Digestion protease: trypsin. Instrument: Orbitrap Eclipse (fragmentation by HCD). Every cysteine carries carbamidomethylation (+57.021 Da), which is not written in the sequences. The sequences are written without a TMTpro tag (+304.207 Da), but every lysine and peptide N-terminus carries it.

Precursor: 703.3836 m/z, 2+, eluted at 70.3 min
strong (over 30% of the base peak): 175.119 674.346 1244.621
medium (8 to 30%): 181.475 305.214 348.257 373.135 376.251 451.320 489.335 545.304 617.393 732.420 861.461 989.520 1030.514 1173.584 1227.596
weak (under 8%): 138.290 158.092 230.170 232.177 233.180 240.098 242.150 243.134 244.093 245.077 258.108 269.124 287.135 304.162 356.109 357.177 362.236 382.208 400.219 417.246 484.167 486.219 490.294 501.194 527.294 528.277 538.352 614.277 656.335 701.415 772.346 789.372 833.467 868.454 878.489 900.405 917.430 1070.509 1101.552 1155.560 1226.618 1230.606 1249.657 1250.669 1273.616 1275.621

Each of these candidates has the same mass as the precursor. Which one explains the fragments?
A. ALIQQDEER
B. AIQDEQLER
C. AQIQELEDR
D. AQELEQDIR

The answer is B. b and y ions matched to peaks: 6 for A, 14 for B, 5 for C and 3 for D.

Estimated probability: 0.99
Annotated peaks:
158.092  y1-NH3
175.119  y1
240.098  internal EQ-H2O
242.150  internal IQ
243.134  internal LE
244.093  internal QD
245.077  internal DE
258.108  internal EQ
287.135  y2-NH3
304.162  y2
305.214  cleaved tag
348.257  a1
357.177  internal IQD
373.135  internal QDE
376.251  b1
400.219  y3-NH3
417.246  y3
486.219  internal IQDE
489.335  b2
501.194  internal QDEQ
527.294  y4-H2O
528.277  y4-NH3
545.304  y4
617.393  b3
656.335  y5-H2O
674.346  y5
732.420  b4
772.346  y6-NH3
789.372  y6
833.467  a5
861.461  b5
900.405  y7-NH3
917.430  y7
989.520  b6
1030.514  y8